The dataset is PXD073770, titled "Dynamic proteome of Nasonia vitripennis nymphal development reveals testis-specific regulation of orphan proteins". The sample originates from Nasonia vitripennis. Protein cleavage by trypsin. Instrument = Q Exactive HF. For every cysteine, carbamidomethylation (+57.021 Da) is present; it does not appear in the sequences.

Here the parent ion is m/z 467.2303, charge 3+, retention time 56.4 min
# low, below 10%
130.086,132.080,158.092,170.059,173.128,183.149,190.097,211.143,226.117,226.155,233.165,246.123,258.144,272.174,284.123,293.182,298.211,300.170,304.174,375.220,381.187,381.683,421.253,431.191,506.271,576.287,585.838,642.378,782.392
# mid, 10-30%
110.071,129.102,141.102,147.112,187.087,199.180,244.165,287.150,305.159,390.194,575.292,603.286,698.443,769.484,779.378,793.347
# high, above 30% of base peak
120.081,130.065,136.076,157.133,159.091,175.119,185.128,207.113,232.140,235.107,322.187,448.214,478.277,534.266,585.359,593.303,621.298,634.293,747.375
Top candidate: FRTESWDGVFR
Reliability: very high
Competing matches: none in contention
Modified residues: none
Calculated monoisotopic mass: 1398.6680 Da
Precursor mass error: +0.7 ppm
Explained intensity: 40%
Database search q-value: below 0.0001
Precursor neutral mass: 1398.669 Da
Order taken from the database: F1-R2, T3-E4
Matched peaks:
175.119: y1
322.187: y2
421.253: y3
478.277: y4
593.303: y5
779.378: y6
390.194: y6 2+
304.174: b2
534.266: b4
621.298: b5
158.092: y1-NH3
305.159: y2-NH3
575.292: y5-H2O
381.187: y6-H2O 2+
381.683: y6-NH3 2+
287.150: b2-NH3
603.286: b5-H2O
506.271: a4
120.081: F immonium
159.091: W immonium
Likely also present: ALLWTDGR (2+), giving b2 185.128, y2 232.140, b3 298.211, y4 448.214, y5 634.293, y6 747.375